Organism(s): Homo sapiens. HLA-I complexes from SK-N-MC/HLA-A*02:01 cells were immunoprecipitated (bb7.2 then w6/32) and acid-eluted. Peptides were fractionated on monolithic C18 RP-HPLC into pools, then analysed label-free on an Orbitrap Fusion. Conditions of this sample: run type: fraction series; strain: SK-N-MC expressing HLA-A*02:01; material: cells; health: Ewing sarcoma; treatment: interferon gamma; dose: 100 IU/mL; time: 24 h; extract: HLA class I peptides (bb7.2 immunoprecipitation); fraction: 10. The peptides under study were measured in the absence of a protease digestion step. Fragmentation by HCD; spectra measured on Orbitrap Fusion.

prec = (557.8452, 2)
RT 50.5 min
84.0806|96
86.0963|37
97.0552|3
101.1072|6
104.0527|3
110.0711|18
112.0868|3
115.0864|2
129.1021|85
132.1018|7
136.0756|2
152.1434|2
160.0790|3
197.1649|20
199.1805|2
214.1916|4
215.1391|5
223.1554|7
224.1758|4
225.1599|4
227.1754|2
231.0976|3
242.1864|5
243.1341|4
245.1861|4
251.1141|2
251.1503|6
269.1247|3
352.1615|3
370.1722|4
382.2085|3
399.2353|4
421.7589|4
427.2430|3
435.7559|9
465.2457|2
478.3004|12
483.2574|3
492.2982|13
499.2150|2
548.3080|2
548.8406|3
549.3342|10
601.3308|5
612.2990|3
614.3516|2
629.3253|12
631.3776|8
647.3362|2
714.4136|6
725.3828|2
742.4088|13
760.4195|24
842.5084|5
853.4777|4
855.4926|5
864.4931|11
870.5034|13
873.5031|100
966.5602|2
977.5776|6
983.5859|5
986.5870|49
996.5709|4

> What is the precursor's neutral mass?
The neutral mass is 1113.676 Da, from (m/z − 1.00728) × 2.

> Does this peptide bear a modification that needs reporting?
No modification to report.

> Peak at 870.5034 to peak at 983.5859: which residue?
The step is 113.0825; leucine or isoleucine (L/I) has residue mass 113.0841 and matches it.

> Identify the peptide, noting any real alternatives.
KILERTEIL (0.99)

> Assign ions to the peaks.
y7+: 873.5031
immonium K-NH3: 84.0806
y8+: 986.5870
immonium L/I: 86.0963
y6+: 760.4195
y6-H2O+: 742.4088
b8++: 492.2982
b7+: 870.5034
precursor-NH3++: 549.3342
b7++: 435.7559
y5+: 631.3776
y1+: 132.1018
a1+: 101.1072
y7-H2O+: 855.4926
b2+: 242.1864
b8+: 983.5859
int LE-CO: 215.1391
a7+: 842.5084
b2-H2O+: 224.1758
b7-NH3+: 853.4777
int LE: 243.1341
int LER: 399.2353
b2-NH3+: 225.1599
a2+: 214.1916
y2+: 245.1861
b7-NH3++: 427.2430
int TE: 231.0976
immonium R-NH3: 112.0868
precursor-H2O++: 548.8406
b8-NH3+: 966.5602
y5-NH3+: 614.3516
y2-H2O+: 227.1754

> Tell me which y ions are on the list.
y1, y2, y5, y6, y7 and y8.

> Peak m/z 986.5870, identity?
The identity of the m/z 986.5870 peak is y8+: the last 8 residues (ILERTEIL), charge 1+.